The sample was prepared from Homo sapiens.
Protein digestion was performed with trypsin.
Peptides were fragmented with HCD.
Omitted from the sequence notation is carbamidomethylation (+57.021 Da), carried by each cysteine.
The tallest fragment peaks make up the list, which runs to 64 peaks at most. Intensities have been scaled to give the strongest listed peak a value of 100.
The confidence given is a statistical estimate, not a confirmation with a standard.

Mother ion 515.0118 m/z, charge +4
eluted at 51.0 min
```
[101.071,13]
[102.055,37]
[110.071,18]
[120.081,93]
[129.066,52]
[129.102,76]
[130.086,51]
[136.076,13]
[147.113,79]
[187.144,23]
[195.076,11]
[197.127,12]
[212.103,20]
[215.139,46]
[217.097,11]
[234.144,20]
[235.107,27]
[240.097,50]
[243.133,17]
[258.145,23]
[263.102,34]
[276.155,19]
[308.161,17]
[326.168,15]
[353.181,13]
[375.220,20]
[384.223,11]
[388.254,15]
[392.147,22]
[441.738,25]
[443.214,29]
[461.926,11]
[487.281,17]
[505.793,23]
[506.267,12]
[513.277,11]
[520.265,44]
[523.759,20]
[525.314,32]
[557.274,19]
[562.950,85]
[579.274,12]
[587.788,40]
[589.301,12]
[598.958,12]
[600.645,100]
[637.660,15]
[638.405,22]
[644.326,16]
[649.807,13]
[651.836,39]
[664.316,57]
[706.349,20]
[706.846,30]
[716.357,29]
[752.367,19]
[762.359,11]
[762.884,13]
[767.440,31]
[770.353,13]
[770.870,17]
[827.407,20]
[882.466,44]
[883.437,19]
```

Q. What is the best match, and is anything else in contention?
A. EQLQRDIQERNEEIEK [confident]

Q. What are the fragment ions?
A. 101.071 -> immonium Q | 102.055 -> a1 | 129.102 -> y1-H2O | 130.086 -> y1-NH3 | 147.113 -> y1 | 240.097 -> b2-H2O | 258.145 -> y2-H2O | 276.155 -> y2 | 353.181 -> b3-H2O | 506.267 -> b8²⁺ | 513.277 -> int. LQRD | 520.265 -> y12³⁺ | 523.759 -> y8²⁺ | 562.950 -> y13³⁺ | 579.274 -> y9-NH3²⁺ | 587.788 -> y9²⁺ | 600.645 -> y14³⁺ | 644.326 -> y10²⁺ | 752.367 -> b6-H2O
Probably co-isolated: FDELHQLK (2+), giving 263.102 -> b2 | 388.254 -> y3 | 392.147 -> b3 | 525.314 -> y4 | 767.440 -> y6 | 882.466 -> y7